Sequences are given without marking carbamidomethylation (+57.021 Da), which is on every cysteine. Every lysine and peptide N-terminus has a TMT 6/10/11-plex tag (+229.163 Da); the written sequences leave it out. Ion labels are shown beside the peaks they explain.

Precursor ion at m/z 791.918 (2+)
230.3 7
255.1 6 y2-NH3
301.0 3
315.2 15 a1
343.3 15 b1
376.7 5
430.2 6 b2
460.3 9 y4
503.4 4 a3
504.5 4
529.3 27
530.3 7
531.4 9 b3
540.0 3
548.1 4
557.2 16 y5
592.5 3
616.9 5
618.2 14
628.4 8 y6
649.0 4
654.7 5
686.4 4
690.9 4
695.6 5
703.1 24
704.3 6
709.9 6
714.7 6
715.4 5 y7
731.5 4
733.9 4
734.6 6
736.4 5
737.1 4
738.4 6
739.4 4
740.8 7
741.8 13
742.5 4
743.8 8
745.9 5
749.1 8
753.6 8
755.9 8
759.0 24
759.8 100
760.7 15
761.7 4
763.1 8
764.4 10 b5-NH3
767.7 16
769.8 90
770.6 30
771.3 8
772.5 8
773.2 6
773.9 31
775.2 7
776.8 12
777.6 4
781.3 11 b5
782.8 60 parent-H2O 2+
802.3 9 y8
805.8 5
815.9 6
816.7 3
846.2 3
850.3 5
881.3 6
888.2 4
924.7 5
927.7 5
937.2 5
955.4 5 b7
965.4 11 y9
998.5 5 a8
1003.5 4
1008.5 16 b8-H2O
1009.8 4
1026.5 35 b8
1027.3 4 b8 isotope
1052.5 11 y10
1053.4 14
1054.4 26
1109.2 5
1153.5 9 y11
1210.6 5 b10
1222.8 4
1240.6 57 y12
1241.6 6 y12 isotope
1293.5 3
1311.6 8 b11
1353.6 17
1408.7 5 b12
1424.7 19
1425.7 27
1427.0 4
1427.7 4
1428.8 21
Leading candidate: LSTSYSSAPSTPR
Estimated confidence: 0.99
Modified residues: only the fixed ones | Share of listed intensity explained: 31% | Bond coverage: 12 of 12 | Protein match: Uncharacterized protein (PAPYR_6799, A0ABQ8UEF0) | Protein positions: 304-316 | Observed mass: 1581.821 Da | Residues the ladder does not order: none

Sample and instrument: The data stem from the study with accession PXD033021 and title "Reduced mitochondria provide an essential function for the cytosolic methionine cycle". The material is from Paratrimastix pyriformis. The sample: material: cells; tmt channels: differential centrifugation subcellular fractions (LOPIT). The proteins had been digested by trypsin. Fragmentation was carried out by CID, with Orbitrap Fusion as the instrument. Expect fragment mass errors of up to 0.5 m/z.